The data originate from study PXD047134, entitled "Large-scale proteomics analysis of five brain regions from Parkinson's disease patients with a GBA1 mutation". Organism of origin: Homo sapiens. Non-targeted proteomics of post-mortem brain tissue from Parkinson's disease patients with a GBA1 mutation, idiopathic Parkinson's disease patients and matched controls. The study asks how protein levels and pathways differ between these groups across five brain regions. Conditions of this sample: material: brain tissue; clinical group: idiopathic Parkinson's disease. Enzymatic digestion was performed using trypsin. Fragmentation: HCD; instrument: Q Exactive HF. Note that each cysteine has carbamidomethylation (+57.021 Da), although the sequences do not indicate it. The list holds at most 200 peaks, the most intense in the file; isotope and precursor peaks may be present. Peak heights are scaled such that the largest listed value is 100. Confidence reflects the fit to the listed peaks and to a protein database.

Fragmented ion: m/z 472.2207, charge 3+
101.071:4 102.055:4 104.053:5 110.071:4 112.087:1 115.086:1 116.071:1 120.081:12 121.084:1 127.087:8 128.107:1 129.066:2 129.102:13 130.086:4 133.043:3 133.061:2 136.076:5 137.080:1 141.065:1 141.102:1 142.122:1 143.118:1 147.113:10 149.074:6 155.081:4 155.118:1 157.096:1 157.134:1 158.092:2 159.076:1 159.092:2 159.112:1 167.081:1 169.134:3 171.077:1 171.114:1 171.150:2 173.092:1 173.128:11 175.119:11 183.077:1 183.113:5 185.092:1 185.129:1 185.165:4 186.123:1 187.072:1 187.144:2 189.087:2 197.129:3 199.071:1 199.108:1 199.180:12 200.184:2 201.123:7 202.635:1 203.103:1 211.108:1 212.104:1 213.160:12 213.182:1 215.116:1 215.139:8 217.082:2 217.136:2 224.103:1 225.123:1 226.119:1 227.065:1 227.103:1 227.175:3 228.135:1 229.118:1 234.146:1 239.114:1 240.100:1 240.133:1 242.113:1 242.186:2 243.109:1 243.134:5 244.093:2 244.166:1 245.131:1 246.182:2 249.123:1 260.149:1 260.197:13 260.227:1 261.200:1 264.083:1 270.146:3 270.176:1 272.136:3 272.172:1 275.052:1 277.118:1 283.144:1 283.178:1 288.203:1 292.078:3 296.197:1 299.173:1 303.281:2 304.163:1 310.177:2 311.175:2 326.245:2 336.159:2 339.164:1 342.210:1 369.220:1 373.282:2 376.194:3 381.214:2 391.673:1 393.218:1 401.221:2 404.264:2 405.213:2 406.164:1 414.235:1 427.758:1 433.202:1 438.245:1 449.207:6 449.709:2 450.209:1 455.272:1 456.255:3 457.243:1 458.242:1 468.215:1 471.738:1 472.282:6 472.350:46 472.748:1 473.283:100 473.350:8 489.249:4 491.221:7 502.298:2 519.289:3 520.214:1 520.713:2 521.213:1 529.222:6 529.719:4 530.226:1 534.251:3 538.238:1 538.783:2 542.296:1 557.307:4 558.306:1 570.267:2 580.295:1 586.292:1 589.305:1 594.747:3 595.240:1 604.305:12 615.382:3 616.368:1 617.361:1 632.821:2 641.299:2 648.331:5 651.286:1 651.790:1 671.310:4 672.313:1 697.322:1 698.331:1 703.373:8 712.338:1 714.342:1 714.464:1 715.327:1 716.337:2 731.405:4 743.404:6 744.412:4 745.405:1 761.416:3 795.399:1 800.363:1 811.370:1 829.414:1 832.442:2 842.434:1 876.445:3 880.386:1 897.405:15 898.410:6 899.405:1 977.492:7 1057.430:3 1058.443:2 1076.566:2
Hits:
* ILMCPEHETER: 99%
Modified residues: only the fixed ones
Elemental formula: C58H95N17O20S2
Calculated mass: 1413.6381 Da
Intensity explained: 18%
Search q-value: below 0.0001
Protein match: E3 ubiquitin-protein ligase TRIM36 (TRIM36, Q9NQ86)
Location: 209-219
Organism: Homo sapiens
Residues whose order the peaks leave open: P5-E6
Peak labels: imm(E) = 102.055; imm(M) = 104.053; imm(H) = 110.071; imm(R-NH3) = 112.087; imm(C(cam)) = 133.043; y1-NH3 = 158.092; y1 = 175.119; a2 = 199.180; a2 isotope = 200.184; b2 = 227.175; y2 = 304.163; y5++ = 336.159; y6-H2O++ = 391.673; y3 = 405.213; y7++ = 449.207; y7++ isotope = 449.709; y7++ 2nd isotope = 450.209; y8-H2O++ = 520.214; y8-NH3++ = 520.713; y8-NH3++ isotope = 521.213; y8++ = 529.222; y8++ isotope = 529.719; y4 = 534.251; y9++ = 594.747; y10++ = 651.286; y10++ isotope = 651.790; y5 = 671.310; y5 isotope = 672.313; y7-NH3 = 880.386; y7 = 897.405; y7 isotope = 898.410; y7 2nd isotope = 899.405; y8 = 1057.430; y8 isotope = 1058.443